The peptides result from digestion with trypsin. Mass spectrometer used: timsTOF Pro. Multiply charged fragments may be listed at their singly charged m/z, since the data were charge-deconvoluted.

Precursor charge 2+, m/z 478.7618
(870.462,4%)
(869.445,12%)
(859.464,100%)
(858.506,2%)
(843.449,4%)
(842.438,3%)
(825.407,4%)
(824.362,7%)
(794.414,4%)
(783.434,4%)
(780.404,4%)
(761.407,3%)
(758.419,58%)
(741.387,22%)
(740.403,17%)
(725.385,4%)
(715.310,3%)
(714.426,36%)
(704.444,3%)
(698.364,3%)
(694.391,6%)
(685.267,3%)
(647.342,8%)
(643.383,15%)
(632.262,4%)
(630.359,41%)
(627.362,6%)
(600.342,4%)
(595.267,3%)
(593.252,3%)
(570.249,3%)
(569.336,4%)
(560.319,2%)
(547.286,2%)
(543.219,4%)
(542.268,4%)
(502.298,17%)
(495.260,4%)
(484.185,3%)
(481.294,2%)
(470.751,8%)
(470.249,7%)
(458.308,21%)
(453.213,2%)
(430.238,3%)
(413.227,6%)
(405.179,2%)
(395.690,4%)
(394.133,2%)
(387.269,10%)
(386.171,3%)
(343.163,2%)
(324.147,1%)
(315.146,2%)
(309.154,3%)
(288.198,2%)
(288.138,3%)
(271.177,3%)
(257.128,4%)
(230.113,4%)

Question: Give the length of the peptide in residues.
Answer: Its length is 8 residues.

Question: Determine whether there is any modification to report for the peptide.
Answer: Nope.

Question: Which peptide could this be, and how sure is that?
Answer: PTQQDVLR
ID confidence: high, 99%

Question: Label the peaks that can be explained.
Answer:
859.464: y7
758.419: y6
630.359: y5
741.387: y6-NH3
740.403: y6-H2O
502.298: y4
387.269: y3
470.249: precursor-NH3^2+
230.113: TQ internal
309.154: b3-H2O
430.238: y7^2+
570.249: b5
271.177: y2-NH3
842.438: y7-NH3
343.163: QDV internal
288.198: y2